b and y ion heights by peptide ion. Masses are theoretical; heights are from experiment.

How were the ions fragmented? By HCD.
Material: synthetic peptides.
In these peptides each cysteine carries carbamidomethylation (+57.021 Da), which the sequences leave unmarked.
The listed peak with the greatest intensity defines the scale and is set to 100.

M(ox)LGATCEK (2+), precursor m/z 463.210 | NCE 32
147.11 20 y1
261.13 19 b2
276.16 8 y2
318.15 5 b3
389.69 1 y7 2+
436.19 20 y3
537.23 21 y4
608.27 14 y5
665.29 100 y6
778.38 19 y7

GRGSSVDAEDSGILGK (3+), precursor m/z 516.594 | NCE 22
147.11 14 y1
204.13 34 y2
317.22 24 y3
330.16 32 b7 2+
365.68 30 b8 2+
409.72 12 y8 2+
430.20 23 b9 2+
487.32 24 y5
487.71 14 b10 2+
502.75 73 y10 2+
531.23 9 b11 2+
544.28 48 b6
574.36 33 y6
616.28 10 b13 2+
639.31 9 y13 2+
659.31 47 b7
672.82 14 b14 2+
689.38 100 y7
730.35 40 b8
745.88 26 y15 2+
818.43 49 y8
889.46 17 y9
1004.49 14 y10

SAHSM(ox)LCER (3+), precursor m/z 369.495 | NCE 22
159.08 9 b2
175.12 58 y1
232.60 9 y3 2+
265.61 19 b5 2+
296.14 5 b3
304.16 49 y2
322.15 9 b6 2+
464.19 100 y3
474.70 14 y7 2+
510.22 15 y8 2+
530.20 46 b5
577.28 22 y4
643.29 11 b6

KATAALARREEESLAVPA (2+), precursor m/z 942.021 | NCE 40
187.11 100 y2
200.14 9 b2
286.18 4 y3
301.19 4 b3
357.21 2 y4
372.22 4 b4
443.26 6 b5
470.30 3 b9 2+
470.30 3 y5
534.82 9 b10 2+
556.35 5 b6
599.34 14 b11 2+
627.38 2 b7
663.86 21 b12 2+
664.35 12 y12 2+
686.37 3 y7
707.38 22 b13 2+
756.41 4 y14 2+
763.92 37 b14 2+
783.48 4 b8
791.93 2 y15 2+
799.44 40 b15 2+
848.97 8 b16 2+
939.58 2 b9
1100.56 2 y10

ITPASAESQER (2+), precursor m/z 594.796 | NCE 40
175.12 40 y1
215.14 14 b2
432.22 4 y3
487.73 22 y9 2+
519.25 21 y4
648.29 20 y5
719.33 31 y6
806.36 100 y7
877.40 57 y8
974.45 54 y9

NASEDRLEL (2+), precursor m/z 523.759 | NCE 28
132.10 11 y1
186.09 26 b2
261.14 1 y2
273.12 2 b3
431.22 1 y7 2+
458.21 2 b8 2+
466.74 1 y8 2+
530.33 4 y4
645.36 13 y5
673.29 2 b6
774.40 23 y6
786.37 3 b7
861.43 100 y7
915.42 8 b8
932.47 8 y8

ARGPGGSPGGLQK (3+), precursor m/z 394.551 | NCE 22
147.11 3 y1
220.12 1 b5 2+
223.14 1 y4 2+
228.15 1 b2
248.63 3 b6 2+
275.17 1 y2
285.17 1 b3
292.15 22 b7 2+
300.18 100 y6 2+
340.68 2 b8 2+
343.70 4 y7 2+
369.19 1 b9 2+
372.21 1 y8 2+
382.22 1 b4
388.26 1 y3
397.70 1 b10 2+
439.24 4 b5
445.28 4 y4
454.24 1 b11 2+
477.75 1 y11 2+
496.26 14 b6
502.30 21 y5
518.27 1 b12 2+
555.80 1 y12 2+
583.29 40 b7
599.35 45 y6
686.38 1 y7
743.40 1 y8
794.39 1 b10
800.43 1 y9
907.47 1 b11

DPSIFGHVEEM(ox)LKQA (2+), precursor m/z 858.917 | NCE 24
213.09 2 b2
218.11 11 y2
300.12 6 b3
346.21 11 y3
413.20 4 b4
459.29 3 y4
560.27 7 b5
606.33 3 y5
617.29 3 b6
629.77 11 b11 2+
652.82 6 y11 2+
686.32 5 b12 2+
709.36 5 y12 2+
735.37 5 y6
750.36 18 b13 2+
752.88 9 y13 2+
754.35 5 b7
801.40 100 y14 2+
814.39 47 b14 2+
853.42 6 b8
864.41 6 y7
963.48 4 y8
982.46 4 b9
1100.54 4 y9
1111.51 3 b10
1157.56 8 y10
1258.54 3 b11
1304.63 7 y11
1371.62 7 b12
1499.72 2 b13

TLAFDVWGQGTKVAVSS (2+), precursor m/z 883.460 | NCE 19
193.08 29 y2
215.14 26 b2
286.18 29 b3
292.15 20 y3
363.19 12 y4
433.24 4 b4
462.26 10 y5
548.27 18 b5
590.35 10 y6
647.34 35 b6
652.84 16 b12 2+
691.40 5 y7
702.37 39 b13 2+
737.89 100 b14 2+
740.88 10 y14 2+
748.42 28 y8
776.39 11 y15 2+
787.42 92 b15 2+
830.94 54 b16 2+
833.42 31 b7
876.48 11 y9
933.50 61 y10
1018.50 15 b9
1119.58 57 y11
1218.65 15 y12
1304.66 15 b12
1333.67 20 y13
1403.73 23 b13
1474.77 33 b14
1551.78 11 y15
1573.84 10 b15

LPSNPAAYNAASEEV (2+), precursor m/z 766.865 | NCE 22
118.09 8 y1
247.13 61 y2
376.17 25 y3
412.22 25 b4
534.24 17 y5
580.31 29 b6
605.28 12 y6
651.35 51 b7
719.32 15 y7
814.41 44 b8
882.38 15 y8
928.45 22 b9
999.49 36 b10
1070.53 100 b11
1121.51 14 y11
1157.56 31 b12
1286.60 46 b13

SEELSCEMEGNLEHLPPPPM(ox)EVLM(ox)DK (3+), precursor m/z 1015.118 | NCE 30
217.08 92 b2
346.12 100 b3
409.18 6 y3
459.21 8 b4
522.26 8 y4
546.26 8 y9 2+
594.79 7 y10 2+
643.31 47 y11 2+
994.46 10 y8
1091.51 15 y9
1188.56 20 y10
1285.62 88 y11
1293.07 7 y22 2+